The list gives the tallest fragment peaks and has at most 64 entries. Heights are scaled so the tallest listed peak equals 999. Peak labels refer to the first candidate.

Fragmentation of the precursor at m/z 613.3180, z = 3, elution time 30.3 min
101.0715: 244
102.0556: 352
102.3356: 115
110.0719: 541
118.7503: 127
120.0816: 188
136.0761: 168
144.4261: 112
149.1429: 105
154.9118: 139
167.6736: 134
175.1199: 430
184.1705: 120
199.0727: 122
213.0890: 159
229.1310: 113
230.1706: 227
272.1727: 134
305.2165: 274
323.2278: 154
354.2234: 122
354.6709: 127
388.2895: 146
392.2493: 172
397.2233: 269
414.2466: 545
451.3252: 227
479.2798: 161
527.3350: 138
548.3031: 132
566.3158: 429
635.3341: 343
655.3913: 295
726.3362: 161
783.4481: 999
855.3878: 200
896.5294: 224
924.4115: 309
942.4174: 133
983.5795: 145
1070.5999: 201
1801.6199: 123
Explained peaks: 175.1199 y1 +R; 414.2466 y4 +PAA; 527.3350 y5 +L; 655.3913 y6 +Q; 783.4481 y8 +GA; 896.5294 y9 +L; 983.5795 y10 +S; 392.2493 b1 +(tmtpro)-S; 479.2798 b2 +S; 566.3158 b3 +S; 726.3362 b4 +C(cam); 855.3878 b5 +E; 942.4174 b6 +S; 229.1310 y2-17; 397.2233 y4-17; 548.3031 b3-18; 924.4115 b6-18; 101.0715 imm Q; 102.0556 imm E; 305.2165 tag ion
Best hit: (tmtpro)-SSSC(cam)ESLGAQLPAAR [99%]
Mods: a TMTpro tag on the N-terminus and carbamidomethylation on C4
Theoretical neutral mass: 1836.9325 Da
Precursor error: -0.2 ppm
Explained intensity: 60%
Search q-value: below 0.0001
Source protein: Phosphatidylinositol-3,5-bisphosphate 3-phosphatase MTMR2 (Mtmr2, Q9Z2D1)
Position in protein: 4-18
Species: Mus musculus
Order not fixed by the main ion series: G8-A9, P12-A14

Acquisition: Sample species: Mus musculus. Conditions of this sample: material: medial prefrontal cortex. The digestion used trypsin. Data were collected on Orbitrap Fusion Lumos.